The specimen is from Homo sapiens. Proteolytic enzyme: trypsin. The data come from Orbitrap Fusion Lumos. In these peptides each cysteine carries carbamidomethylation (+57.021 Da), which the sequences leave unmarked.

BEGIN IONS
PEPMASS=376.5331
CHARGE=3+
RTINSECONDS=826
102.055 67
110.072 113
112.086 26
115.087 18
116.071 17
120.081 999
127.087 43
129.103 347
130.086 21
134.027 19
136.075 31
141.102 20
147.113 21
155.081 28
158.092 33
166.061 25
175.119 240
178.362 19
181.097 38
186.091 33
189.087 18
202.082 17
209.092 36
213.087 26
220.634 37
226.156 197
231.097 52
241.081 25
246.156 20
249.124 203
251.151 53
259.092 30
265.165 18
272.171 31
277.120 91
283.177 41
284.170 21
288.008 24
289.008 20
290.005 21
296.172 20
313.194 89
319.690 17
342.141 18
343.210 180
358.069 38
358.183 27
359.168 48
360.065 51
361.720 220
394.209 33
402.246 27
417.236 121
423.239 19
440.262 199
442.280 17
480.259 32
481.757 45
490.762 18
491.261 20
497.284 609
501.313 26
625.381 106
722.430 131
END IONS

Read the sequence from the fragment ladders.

Precursor: m/z 376.5331; charge: 3+; neutral mass: 1126.577 Da.

y series, read from the C-terminus, starting from water plus a proton (19.018):
y1 175.119: +156.101 = R
y2 246.156: +71.037 = A
y3 343.210: +97.054 = P
y4 440.262: +97.052 = P
y5 497.284: +57.022 = G
y6 625.381: +128.097 = K
y7 722.430: +97.049 = P
Last y ion to MH+: 405.15 = unidentified residues

Sequence with mass gaps: <gap 405.15>PKGPPAR.

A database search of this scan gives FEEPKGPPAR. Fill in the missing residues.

405.15: FEE, 405.154 by calculation
Whole peptide: calculated 1126.577 Da, measured 1126.577.

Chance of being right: 0.99
Fragment assignments: 102.06 is Imm-E; 112.09 is Imm-R-NH3; 120.08 is Imm-F; 127.09 is internal-GP-CO; 155.08 is internal-GP; 158.09 is y1-NH3; 175.12 is y1; 220.63 is y4^2; 226.16 is internal-PK; 231.10 is internal-EE-CO; 241.08 is internal-EE-H2O; 246.16 is y2; 249.12 is a2; 259.09 is internal-EE; 277.12 is b2; 283.18 is internal-PKG; 313.19 is y6^2; 343.21 is y3; 361.72 is y7^2; 417.24 is y8-H2O^2; 423.24 is y4-NH3; 440.26 is y4; 480.26 is y5-NH3; 481.76 is y9-H2O^2; 490.76 is y9^2; 491.26 is y9^2+i; 497.28 is y5; 625.38 is y6; 722.43 is y7